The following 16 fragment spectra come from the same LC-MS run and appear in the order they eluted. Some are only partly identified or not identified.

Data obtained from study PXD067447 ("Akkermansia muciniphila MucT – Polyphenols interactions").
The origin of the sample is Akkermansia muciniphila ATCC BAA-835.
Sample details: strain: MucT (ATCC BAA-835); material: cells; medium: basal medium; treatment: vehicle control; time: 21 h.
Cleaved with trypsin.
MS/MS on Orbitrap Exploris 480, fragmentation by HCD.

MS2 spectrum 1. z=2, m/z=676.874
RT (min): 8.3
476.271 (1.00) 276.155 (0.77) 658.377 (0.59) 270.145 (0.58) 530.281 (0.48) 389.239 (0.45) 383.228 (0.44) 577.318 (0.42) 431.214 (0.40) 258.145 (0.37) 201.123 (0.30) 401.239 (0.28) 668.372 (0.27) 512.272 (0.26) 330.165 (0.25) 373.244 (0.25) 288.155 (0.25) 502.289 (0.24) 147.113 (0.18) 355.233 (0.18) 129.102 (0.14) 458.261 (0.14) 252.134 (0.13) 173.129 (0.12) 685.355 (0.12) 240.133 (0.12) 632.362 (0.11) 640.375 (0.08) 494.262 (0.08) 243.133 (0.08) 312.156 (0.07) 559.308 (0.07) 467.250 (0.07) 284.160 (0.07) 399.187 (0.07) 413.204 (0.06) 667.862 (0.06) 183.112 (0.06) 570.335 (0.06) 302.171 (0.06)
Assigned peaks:
  183.112 b2-NH3
  530.281 b10-H2O 2+
  570.335 b5
  577.318 y10 2+
  667.862 parent-H2O 2+
  668.372 y6
  685.355 b6
Interpretation: KARVDDALHATR
Probability correct: 90%
Elemental formula: C56H97N21O18; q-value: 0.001; Protein's organism: Akkermansia muciniphila

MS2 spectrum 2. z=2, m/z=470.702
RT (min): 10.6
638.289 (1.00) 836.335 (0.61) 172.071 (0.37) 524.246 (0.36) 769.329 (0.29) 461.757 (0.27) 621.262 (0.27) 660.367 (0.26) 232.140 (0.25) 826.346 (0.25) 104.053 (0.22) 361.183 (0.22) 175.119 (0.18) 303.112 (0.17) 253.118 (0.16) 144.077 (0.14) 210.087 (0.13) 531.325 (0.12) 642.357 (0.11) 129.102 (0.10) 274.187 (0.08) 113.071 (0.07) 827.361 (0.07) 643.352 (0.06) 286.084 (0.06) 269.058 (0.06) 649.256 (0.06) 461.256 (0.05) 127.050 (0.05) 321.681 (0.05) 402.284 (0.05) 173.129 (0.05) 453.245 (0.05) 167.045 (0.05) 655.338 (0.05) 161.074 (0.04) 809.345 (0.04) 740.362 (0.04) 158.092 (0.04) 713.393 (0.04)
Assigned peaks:
  104.053 Imm-M
  144.077 a2
  158.092 y1-NH3
  172.071 b2
  175.119 y1
  232.140 y2
  286.084 b3-NH3
  303.112 b3
  361.183 y3
  524.246 y4
  621.262 y5-NH3
  638.289 y5
  769.329 y6
  826.346 y7
Interpretation: NGMNYEGR
Probability correct: 99%
Elemental formula: C37H57N13O14S; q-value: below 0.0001; Protein's organism: Akkermansia muciniphila

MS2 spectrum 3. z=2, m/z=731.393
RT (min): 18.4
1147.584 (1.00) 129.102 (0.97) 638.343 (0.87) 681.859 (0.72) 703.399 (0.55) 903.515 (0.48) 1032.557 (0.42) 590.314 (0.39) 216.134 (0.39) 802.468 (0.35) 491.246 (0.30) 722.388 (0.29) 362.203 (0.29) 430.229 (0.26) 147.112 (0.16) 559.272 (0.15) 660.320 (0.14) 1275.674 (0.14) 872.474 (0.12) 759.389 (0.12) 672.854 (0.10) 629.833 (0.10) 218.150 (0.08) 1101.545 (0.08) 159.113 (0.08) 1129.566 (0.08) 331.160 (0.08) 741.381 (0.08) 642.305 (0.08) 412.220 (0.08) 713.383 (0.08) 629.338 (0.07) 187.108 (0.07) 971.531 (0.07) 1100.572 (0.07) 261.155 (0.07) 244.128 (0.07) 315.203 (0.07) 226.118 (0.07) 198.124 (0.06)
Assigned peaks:
  129.102 y1-H2O
  147.112 y1
  218.150 y2
  315.203 y3
  412.220 y4-H2O
  430.229 y4
  559.272 y5
  722.388 parent-H2O 2+
  741.381 y7-NH3
  1032.557 b9
  1129.566 b10-H2O
  1147.584 b10
Interpretation: YAAEIRKAEDPAK
Probability correct: 90%
Elemental formula: C64H104N18O21; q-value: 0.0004; Protein's organism: Akkermansia muciniphila

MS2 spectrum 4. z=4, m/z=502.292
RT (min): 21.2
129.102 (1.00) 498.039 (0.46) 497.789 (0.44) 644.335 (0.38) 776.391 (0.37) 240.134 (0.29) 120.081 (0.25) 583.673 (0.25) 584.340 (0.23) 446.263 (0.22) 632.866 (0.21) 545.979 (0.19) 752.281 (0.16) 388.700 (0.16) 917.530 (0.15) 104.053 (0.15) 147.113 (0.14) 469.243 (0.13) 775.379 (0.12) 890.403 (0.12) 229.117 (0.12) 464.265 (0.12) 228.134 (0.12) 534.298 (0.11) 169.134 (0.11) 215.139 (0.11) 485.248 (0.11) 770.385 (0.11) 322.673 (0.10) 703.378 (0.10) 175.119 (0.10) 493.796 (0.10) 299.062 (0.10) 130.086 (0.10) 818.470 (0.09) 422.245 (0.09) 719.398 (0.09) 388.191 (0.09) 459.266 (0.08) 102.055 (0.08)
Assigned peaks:
  102.055 a1
  129.102 y1-H2O
  130.086 y1-NH3
  147.113 y1
  215.139 int(IT)
  240.134 b2-H2O
  422.245 y11 3+
  446.263 y4
  459.266 y8 2+
  497.789 parent-H2O 4+
  498.039 parent-NH3 4+
  545.979 y14 3+
  583.673 y15 3+
  584.340 y10 2+
  632.866 y11 2+
  818.470 y14 2+
  917.530 y8
Interpretation: EKLGWKPHITLEKGLEK
Probability correct: 90%
Elemental formula: C93H152N24O25; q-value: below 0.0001; Protein's organism: Akkermansia muciniphila

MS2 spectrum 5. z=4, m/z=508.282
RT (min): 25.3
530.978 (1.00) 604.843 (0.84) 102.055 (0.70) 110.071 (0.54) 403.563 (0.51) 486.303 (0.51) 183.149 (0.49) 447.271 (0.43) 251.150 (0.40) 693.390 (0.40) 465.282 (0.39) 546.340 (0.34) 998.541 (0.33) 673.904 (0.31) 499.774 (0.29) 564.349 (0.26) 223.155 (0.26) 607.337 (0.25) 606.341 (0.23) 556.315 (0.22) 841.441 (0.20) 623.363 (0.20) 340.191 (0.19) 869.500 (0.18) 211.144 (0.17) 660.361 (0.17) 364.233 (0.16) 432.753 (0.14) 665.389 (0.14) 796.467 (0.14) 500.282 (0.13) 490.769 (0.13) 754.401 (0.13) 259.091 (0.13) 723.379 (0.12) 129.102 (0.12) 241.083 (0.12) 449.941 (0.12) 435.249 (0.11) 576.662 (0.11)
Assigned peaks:
  102.055 Imm-E
  110.071 Imm-H
  129.102 y1-H2O
  183.149 int(PI-CO)
  211.144 int(PI)
  223.155 a2
  241.083 int(EE-H2O)
  251.150 b2
  259.091 int(EE)
  364.233 b3
  403.563 y10 3+
  435.249 y7 2+
  447.271 b4-H2O
  465.282 b4
  486.303 y4
  490.769 y8-H2O 2+
  499.774 y8 2+
  546.340 b5-H2O
  556.315 y9 2+
  564.349 b5
  604.843 y10 2+
  606.341 y5-NH3
  623.363 y5
  660.361 y11-H2O 2+
  693.390 b6
  723.379 int(PIEFVH)
  869.500 y7
  998.541 y8
Interpretation: HIITVEEPIEFVHPNKK
Probability correct: 99%
Elemental formula: C94H148N24O26; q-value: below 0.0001; Protein's organism: Akkermansia muciniphila

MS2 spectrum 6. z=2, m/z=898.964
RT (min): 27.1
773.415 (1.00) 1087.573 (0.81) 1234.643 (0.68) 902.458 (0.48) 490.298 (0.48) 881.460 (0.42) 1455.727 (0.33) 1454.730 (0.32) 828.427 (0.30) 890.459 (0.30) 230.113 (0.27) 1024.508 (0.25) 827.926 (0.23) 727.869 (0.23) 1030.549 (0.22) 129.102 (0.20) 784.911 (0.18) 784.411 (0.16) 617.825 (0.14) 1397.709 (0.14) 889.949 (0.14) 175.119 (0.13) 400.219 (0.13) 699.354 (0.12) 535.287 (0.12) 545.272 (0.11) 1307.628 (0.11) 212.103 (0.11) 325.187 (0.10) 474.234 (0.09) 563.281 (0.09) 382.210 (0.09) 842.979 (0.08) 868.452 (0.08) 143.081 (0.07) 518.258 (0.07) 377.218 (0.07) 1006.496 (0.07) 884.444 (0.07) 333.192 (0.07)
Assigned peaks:
  143.081 b2
  175.119 y1
  212.103 b3-H2O
  230.113 b3
  325.187 b4-H2O
  333.192 int(FGK)
  377.218 y3
  382.210 b5-H2O
  400.219 b5
  490.298 y4
  535.287 y10-H2O 2+
  545.272 b6-H2O
  563.281 b6
  617.825 y11 2+
  699.354 y12 2+
  727.869 y13 2+
  773.415 y7
  784.411 y14 2+
  784.911 y14 2+ iso1
  827.926 y15 2+
  828.427 y15 2+ iso1
  884.444 y8-H2O
  889.949 parent-H2O 2+
  902.458 y8
  1006.496 b10-H2O
  1024.508 b10
  1030.549 y9
  1087.573 y10
  1234.643 y11
  1307.628 b13
  1397.709 y12
  1454.730 y13
  1455.727 y13 iso1
Interpretation: AASLGYFGKEPADLTTR
Probability correct: 99%
Elemental formula: C80H125N21O26; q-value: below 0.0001; Protein's organism: Akkermansia muciniphila

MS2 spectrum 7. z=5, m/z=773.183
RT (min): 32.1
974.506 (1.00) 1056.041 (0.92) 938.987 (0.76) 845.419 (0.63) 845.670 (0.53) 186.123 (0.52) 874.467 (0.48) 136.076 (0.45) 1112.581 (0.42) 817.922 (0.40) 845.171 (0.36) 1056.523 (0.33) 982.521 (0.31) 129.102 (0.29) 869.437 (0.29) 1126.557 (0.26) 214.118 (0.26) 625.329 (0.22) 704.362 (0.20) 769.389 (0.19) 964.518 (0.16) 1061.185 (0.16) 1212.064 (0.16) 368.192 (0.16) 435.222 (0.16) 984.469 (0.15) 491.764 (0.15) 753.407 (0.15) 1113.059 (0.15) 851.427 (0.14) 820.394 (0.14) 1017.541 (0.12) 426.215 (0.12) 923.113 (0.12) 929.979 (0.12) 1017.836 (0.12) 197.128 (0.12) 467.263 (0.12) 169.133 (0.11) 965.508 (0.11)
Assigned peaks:
  136.076 Imm-Y
  186.123 a2
  214.118 b2
  368.192 b4-H2O
  467.263 b5-H2O
  874.467 b18-NH3 2+
  984.469 y27 3+
  1061.185 y29 3+
  1126.557 y31 3+
  1212.064 y21 2+
Interpretation: NVATVPVMVNAGTGKPEVIFYHASSSWETAKNDGER
Probability correct: 60%

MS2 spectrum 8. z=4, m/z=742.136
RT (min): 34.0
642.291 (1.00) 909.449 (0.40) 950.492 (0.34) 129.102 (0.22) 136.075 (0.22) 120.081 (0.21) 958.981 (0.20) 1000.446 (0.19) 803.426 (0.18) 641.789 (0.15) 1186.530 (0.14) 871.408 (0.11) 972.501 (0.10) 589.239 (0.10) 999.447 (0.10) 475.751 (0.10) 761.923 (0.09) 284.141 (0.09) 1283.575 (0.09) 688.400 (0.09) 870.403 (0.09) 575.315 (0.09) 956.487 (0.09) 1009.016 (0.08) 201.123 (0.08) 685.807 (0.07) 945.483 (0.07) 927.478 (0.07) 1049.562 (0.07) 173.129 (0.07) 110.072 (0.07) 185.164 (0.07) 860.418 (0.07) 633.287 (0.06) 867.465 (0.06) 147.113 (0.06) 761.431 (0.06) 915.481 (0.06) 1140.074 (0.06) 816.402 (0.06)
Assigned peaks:
  120.081 Imm-F
  129.102 y1-H2O
  136.075 Imm-Y
  147.113 y1
  475.751 y8 2+
  575.315 y5
  642.291 b5-H2O
  688.400 y6
  803.426 y7
  909.449 b15 2+
  950.492 y8
  958.981 b16 2+
  1049.562 y9
Interpretation: VSYFYQKTERPGFVDVVFDINEGKK
Probability correct: 90%
Elemental formula: C138H205N33O40; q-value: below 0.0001; Protein's organism: Akkermansia muciniphila

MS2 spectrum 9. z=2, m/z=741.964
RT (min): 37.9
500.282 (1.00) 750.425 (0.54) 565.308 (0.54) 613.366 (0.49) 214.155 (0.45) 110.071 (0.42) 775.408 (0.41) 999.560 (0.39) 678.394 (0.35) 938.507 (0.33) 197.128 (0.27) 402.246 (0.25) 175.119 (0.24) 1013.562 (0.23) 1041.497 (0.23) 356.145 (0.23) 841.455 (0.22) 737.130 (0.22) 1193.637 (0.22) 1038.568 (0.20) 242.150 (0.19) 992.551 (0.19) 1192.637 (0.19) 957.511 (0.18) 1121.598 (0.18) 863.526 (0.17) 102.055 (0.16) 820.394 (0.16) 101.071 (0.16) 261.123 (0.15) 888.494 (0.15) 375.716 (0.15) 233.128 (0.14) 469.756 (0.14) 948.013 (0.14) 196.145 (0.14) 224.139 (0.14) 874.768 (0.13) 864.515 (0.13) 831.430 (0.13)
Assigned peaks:
  102.055 Imm-E
  175.119 y1
Interpretation: AIIRPFLAEALIR
Probability correct: 60%
Likely interfering peptide: QLVQEYGREPTPEEIAEEIHLPVER/4 at m/z 741.13, with b2 242.150, y4 500.282, y5 613.366, y6 750.425, y8 992.551, y9 1121.598, y10 1192.637

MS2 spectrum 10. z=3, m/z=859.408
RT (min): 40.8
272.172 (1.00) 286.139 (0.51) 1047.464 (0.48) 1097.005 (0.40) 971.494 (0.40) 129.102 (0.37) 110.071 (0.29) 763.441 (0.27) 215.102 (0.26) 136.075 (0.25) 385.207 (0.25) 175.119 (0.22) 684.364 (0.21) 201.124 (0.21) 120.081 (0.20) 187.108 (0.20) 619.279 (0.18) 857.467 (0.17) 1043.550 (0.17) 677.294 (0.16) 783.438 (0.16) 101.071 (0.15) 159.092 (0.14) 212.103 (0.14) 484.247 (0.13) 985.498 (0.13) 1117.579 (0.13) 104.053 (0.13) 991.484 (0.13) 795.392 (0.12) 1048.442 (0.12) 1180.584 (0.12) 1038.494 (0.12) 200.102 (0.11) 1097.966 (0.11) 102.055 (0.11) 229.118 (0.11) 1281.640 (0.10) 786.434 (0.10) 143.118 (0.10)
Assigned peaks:
  101.071 Imm-Q
  104.053 Imm-M
  120.081 Imm-F
  136.075 Imm-Y
  175.119 y1
  200.102 b2
  272.172 y2
  484.247 y4
  619.279 b6
  677.294 int(PFCTID)
  684.364 y6
  783.438 y7
  971.494 y9
  1281.640 y12
Interpretation: AQAANYPFCTIDPNVGMVTVPDPR
Probability correct: 90%
Elemental formula: C113H174N30O35S2; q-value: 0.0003; Protein's organism: Akkermansia muciniphila

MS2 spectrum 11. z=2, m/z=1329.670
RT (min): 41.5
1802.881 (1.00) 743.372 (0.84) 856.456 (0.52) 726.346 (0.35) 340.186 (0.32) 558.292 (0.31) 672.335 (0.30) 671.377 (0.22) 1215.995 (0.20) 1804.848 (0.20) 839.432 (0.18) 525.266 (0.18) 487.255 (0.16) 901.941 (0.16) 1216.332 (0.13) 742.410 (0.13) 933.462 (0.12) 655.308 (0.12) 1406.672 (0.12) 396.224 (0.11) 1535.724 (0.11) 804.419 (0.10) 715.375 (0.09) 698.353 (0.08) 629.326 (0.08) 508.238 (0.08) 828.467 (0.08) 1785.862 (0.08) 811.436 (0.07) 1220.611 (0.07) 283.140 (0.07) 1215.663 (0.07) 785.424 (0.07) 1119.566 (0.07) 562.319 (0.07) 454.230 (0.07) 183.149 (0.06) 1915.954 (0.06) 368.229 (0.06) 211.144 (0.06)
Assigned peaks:
  183.149 int(PL-CO)
  211.144 int(PL)
  283.140 b3
  340.186 int(PLE)
  368.229 a4
  396.224 b4
  454.230 int(NPLE)
  487.255 int(PLEF)
  508.238 b5-NH3
  525.266 b5
  558.292 int(PLEFA)
  562.319 y6
  655.308 b6-NH3
  671.377 int(PLEFAI)
  672.335 b6
  715.375 a7
  726.346 b7-NH3
  743.372 b7
  804.419 y8
  839.432 b8-NH3
  856.456 b8
  901.941 y18 2+
  933.462 y9
  1119.566 y11
  1220.611 y12
  1406.672 y14
  1535.724 y15
  1785.862 y18-NH3
  1802.881 y18
  1915.954 y19
Interpretation: ANPLEFAIPGIEGETSVENQGSSLAK
Probability correct: 98%
Elemental formula: C115H184N30O42; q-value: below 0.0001; Protein's organism: Akkermansia muciniphila

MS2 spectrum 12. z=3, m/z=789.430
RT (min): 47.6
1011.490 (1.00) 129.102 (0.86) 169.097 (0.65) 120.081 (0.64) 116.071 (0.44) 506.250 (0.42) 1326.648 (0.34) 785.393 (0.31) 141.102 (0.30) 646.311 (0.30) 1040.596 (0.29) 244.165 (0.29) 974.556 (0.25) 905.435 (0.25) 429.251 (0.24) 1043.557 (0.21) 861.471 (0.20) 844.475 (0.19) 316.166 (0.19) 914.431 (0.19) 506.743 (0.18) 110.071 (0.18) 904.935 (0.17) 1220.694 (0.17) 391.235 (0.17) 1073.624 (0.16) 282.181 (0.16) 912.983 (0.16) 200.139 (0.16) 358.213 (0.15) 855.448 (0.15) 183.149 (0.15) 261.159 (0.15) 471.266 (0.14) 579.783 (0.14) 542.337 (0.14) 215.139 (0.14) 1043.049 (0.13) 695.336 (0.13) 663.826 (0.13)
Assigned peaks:
  116.071 y1
  120.081 Imm-F
  141.102 a2
  169.097 b2
  215.139 y2
  282.181 b3
  358.213 int(PIF)
  429.251 b4
  542.337 b5
  912.983 y16 2+
  1043.049 y18 2+
  1043.557 y18 2+ iso1
Interpretation: APIFILEGGWDELRKEPSLVP
Probability correct: 90%
Elemental formula: C111H172N26O31; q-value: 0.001; Protein's organism: Akkermansia muciniphila
Likely interfering peptide: KNIFDTDAFAKYAADHQFVLLELDFPK/4 at m/z 789.91, with y2 244.165, y3 391.235, y7 861.471, b8 905.435, y8 974.556, y9 1073.624, y10 1220.694

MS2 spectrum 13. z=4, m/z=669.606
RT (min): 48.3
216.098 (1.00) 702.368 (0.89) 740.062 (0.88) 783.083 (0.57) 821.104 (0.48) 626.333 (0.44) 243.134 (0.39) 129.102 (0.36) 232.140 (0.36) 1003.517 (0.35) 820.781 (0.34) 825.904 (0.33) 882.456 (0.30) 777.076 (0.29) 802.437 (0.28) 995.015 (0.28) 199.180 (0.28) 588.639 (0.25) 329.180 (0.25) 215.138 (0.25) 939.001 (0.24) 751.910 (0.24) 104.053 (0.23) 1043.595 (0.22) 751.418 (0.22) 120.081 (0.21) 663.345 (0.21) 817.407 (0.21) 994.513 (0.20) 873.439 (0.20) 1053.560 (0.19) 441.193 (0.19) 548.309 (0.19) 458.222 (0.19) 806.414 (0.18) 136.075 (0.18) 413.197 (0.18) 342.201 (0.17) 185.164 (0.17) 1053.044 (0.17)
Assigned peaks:
  215.138 int(LE-CO)
  216.098 b2
  232.140 y2
  243.134 int(LE)
  329.180 b3
  342.201 int(ELV)
  441.193 b4-NH3
  458.222 b4
  548.309 y9 2+
  588.639 y15 3+
  626.333 y16 3+
  702.368 y18 3+
  740.062 y19 3+
  777.076 b20 3+
  783.083 y20 3+
  817.407 y14-NH3 2+
  820.781 y21 3+
  825.904 y14 2+
  873.439 y15-H2O 2+
  882.456 y15 2+
  939.001 y16 2+
  994.513 y17-H2O 2+
  995.015 y17-NH3 2+
  1003.517 y17 2+
  1053.044 y18 2+
Interpretation: TNLELVELLCSHLDELRPRPDGR
Probability correct: 99%
Elemental formula: C114H191N35O37S; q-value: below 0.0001; Protein's organism: Akkermansia muciniphila

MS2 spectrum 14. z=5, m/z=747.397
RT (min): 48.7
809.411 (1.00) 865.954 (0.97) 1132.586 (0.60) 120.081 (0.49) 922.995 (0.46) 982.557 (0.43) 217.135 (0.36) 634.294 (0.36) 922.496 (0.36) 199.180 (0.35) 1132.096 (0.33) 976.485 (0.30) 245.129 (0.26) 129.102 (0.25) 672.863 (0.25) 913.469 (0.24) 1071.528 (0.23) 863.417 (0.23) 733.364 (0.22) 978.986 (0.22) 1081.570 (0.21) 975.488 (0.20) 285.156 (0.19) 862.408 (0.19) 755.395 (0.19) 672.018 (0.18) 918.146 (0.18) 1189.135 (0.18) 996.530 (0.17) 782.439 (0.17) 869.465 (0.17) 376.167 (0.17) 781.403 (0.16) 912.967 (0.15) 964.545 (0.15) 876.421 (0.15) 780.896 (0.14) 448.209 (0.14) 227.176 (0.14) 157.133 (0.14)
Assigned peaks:
  120.081 Imm-F
  129.102 y1-H2O
  199.180 a2
  217.135 int(PF-CO)
  227.176 b2
  245.129 int(PF)
  376.167 int(PFM)
  672.863 y11 2+
  780.896 y13 2+
  781.403 y13 2+ iso1
  782.439 b7
  809.411 y14 2+
  865.954 y15 2+
  922.496 y16 2+
  922.995 y16 2+ iso1
  964.545 b9-H2O
  982.557 b9
  1081.570 y19 2+
  1132.096 y20 2+
Interpretation: LLNKPTDLSPFMITGNFLLGTDFRHQAWTLTGK
Probability correct: 90%
Elemental formula: C172H266N44O47S; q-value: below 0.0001; Protein's organism: Akkermansia muciniphila
Likely interfering peptide: VGQMTDYDKLILEVWTDGR/3 at m/z 747.04, with b3 285.156, y5 634.294, y6 733.364, y7 862.408, y8 975.488

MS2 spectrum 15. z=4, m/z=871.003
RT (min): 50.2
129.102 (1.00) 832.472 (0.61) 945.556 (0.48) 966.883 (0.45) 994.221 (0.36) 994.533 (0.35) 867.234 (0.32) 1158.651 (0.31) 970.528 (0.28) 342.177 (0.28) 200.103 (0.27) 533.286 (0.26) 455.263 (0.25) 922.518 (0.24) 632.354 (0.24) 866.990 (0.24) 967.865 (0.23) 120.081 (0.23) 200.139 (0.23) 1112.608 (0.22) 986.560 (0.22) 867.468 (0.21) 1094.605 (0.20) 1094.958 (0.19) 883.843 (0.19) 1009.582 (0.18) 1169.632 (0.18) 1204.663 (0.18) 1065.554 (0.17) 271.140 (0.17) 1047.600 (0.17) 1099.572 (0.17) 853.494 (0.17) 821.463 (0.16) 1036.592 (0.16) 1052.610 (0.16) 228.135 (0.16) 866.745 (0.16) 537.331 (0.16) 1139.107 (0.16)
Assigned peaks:
  200.103 b2
  200.139 int(AK)
  228.135 int(GIG)
  271.140 b3
  342.177 b4
  455.263 b5
  533.286 y5
  537.331 y10 2+
  632.354 y6
  832.472 y8
  866.745 parent-NH3 4+
  866.990 parent-NH3 4+ iso1
  867.234 parent-NH3 4+ iso2
  883.843 b27 3+
  922.518 y18 2+
  945.556 y9
  966.883 y29 3+
  986.560 y19 2+
  1009.582 y30 3+
  1112.608 b23 2+
  1158.651 y23 2+
  1204.663 b25 2+
Interpretation: AQAALKPVMAALGSTVKVETEAGLAKLSLVGIGMR
Probability correct: 90%
Elemental formula: C153H270N42O45S2; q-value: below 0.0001; Protein's organism: Akkermansia muciniphila

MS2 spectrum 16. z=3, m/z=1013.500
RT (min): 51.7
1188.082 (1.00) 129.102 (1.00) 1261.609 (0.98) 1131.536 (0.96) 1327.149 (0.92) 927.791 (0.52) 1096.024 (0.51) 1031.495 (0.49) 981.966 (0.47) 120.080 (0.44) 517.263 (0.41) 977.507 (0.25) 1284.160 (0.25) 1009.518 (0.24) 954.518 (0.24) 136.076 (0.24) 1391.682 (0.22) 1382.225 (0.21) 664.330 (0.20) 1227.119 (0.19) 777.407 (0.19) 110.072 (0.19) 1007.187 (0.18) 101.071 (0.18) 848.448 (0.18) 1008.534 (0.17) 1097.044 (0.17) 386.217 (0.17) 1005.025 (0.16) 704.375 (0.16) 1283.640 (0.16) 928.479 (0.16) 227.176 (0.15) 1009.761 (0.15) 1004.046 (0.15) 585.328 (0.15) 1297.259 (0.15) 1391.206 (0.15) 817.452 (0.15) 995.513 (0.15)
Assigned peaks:
  101.071 Imm-Q
  120.080 Imm-F
  386.217 b3
  517.263 b4
  664.330 b5
  777.407 b6
  848.448 b7
  927.791 y25 3+
  977.507 b8
  981.966 y18 2+
  1031.495 y19 2+
  1096.024 y20 2+
  1131.536 y21 2+
  1188.082 y22 2+
  1261.609 y23 2+
  1327.149 y24 2+
  1391.206 y25 2+
Interpretation: AWKMFLAEVSEEGLALMDDQTAREAAR
Probability correct: 90%
Elemental formula: C131H208N36O43S2; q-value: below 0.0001; Protein's organism: Akkermansia muciniphila